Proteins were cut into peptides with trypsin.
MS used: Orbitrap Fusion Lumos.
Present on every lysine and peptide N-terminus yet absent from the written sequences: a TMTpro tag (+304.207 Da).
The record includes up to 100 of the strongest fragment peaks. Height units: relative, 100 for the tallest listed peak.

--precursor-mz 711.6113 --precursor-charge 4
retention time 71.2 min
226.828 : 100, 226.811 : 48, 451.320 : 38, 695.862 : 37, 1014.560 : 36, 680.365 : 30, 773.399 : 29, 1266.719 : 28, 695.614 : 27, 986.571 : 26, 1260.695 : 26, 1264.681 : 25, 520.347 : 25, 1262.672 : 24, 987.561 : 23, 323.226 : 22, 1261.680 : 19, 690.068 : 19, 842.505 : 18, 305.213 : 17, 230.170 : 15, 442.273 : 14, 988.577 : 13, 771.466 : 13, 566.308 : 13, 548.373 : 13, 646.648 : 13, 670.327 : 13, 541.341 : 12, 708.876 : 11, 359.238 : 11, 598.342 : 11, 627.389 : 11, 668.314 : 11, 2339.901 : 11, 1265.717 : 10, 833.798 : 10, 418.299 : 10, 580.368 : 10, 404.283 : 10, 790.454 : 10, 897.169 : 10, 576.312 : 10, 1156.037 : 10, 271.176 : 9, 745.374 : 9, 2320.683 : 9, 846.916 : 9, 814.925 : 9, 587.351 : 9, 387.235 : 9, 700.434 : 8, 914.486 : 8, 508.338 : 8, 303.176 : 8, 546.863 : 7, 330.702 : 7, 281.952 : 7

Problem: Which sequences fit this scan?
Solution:
1) ERAPELMIDGEM[+15.9949]HGDAALVEAIR | firm

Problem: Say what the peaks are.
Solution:
- 359.238: y3+
- 587.351: y5+
- 700.434: y6+
- 771.466: y7+
- 842.505: y8+
- 1014.560: y10+
- 576.312: y11++
- 566.308: b7++
- 680.365: b9++
- 708.876: b10++
- 773.399: b11++
- 846.916: b12++
- 271.176: y2-NH3+
- 695.614: parent-CH4SO++++
- 305.213: whole tag
- 695.862: parent-CH4SO++++ isotope

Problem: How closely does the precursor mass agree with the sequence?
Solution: The error is -4.1 ppm, given a calculated m/z of 711.6142.